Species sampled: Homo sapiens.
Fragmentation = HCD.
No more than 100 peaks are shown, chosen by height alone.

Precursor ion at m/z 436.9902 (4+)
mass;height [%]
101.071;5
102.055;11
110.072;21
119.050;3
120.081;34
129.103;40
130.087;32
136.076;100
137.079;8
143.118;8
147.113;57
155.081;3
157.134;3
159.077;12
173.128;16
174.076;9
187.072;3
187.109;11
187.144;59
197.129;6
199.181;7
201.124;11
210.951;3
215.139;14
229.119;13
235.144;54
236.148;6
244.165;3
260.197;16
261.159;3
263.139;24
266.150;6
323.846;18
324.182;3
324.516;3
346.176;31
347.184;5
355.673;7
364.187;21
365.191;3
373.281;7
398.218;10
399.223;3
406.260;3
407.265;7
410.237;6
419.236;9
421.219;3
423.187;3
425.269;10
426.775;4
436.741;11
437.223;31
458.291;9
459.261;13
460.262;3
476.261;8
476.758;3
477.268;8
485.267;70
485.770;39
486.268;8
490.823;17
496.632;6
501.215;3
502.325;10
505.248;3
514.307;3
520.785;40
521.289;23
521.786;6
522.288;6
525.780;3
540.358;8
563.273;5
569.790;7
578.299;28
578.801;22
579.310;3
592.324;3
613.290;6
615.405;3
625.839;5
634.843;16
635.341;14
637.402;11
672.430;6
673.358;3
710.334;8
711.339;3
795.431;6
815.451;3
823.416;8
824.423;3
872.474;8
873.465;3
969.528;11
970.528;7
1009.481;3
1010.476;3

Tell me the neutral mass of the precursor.
1743.932 Da, obtained as 4 × (m/z − 1.00728).

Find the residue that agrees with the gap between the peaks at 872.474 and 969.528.
They sit 97.054 apart, and that matches proline (P) (residue mass 97.053).

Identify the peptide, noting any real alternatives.
1. YVTIIDAPGHRDFIK 0.99

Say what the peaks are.
147.113 -> y1 | 260.197 -> y2 | 407.265 -> y3 | 815.451 -> y6 | 872.474 -> y7 | 969.528 -> y8 | 485.267 -> y8^2+ | 323.846 -> y8^3+ | 520.785 -> y9^2+ | 578.299 -> y10^2+ | 634.843 -> y11^2+ | 263.139 -> b2 | 364.187 -> b3 | 873.465 -> b8 | 129.103 -> y1-18 | 130.087 -> y1-17 | 476.261 -> y8-18^2+ | 569.790 -> y10-17^2+ | 625.839 -> y11-18^2+ | 346.176 -> b3-18 | 459.261 -> b4-18 | 235.144 -> a2 | 155.081 -> internal PG | 159.077 -> internal DA-28 | 173.128 -> internal VT-28 | 187.072 -> internal DA | 187.144 -> internal TI-28 | 197.129 -> internal TI-18 | 201.124 -> internal VT | 215.139 -> internal TI | 229.119 -> internal ID | 261.159 -> internal FI | 563.273 -> internal PGHRD | 710.334 -> internal PGHRDF | 110.072 -> imm. H | 120.081 -> imm. F | 136.076 -> imm. Y | 137.079 -> imm. Y iso1 | 236.148 -> a2 iso1 | 324.182 -> y8^3+ iso1 | 324.516 -> y8^3+ iso2 | 365.191 -> b3 iso1 | 460.262 -> b4-18 iso1 | 476.758 -> y8-18^2+ iso1 | 485.770 -> y8^2+ iso1 | 486.268 -> y8^2+ iso2 | 521.289 -> y9^2+ iso1 | 521.786 -> y9^2+ iso2 | 522.288 -> y9^2+ iso3 | 578.801 -> y10^2+ iso1 | 635.341 -> y11^2+ iso1 | 711.339 -> internal PGHRDF iso1 | 970.528 -> y8 iso1

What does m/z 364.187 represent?
m/z 364.187 represents b3, namely the first 3 residues (YVT), charge 1+.

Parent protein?
Elongation factor 1-alpha 1 (EEF1A1, P68104), residues 86 to 100 (not unique: other genes encoding it, 1).

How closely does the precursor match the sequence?
With a calculated m/z of 436.9900, the error comes to +0.5 ppm.

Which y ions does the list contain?
y1, y2, y3, y6, y7, y8, y9, y10 and y11.